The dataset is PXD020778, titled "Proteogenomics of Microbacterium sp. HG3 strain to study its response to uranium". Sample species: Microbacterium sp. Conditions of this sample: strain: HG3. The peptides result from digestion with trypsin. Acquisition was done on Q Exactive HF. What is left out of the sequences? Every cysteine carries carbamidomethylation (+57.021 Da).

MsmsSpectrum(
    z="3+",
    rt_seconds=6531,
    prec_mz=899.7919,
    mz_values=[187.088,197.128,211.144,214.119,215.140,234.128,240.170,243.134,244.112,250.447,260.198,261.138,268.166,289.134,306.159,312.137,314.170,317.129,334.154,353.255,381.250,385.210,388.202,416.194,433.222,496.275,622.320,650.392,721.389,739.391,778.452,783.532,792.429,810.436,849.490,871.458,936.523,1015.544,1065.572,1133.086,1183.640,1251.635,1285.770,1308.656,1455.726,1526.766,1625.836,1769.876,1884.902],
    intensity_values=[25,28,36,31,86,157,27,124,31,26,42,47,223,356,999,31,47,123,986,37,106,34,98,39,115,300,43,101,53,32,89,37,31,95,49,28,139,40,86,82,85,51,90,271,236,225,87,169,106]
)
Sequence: WFVPGLLDGSVAFGGEESAGASFLRK 99%
Molecular formula: C125H185N31O36; Intensity explained: 70%; Bond coverage: 14 of 25; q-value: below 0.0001; Precursor neutral mass: 2696.354 Da; Order not fixed by the main ion series: W1-F2, P4-L7, G9-S10, G15-E16, G20-A21, S22-K26
Ion assignments: {"VP internal": 197.128, "PGL internal": 268.166, "a2": 306.159, "b2": 334.154, "PGLL internal": 381.250, "b3": 433.222, "PGLLD internal": 496.275, "y5": 650.392, "y7": 778.452, "y8": 849.490, "y9": 936.523, "y10": 1065.572, "y23^2": 1133.086, "y12": 1251.635, "y13": 1308.656, "y14": 1455.726, "y15": 1526.766, "y16": 1625.836, "y18": 1769.876, "y19": 1884.902}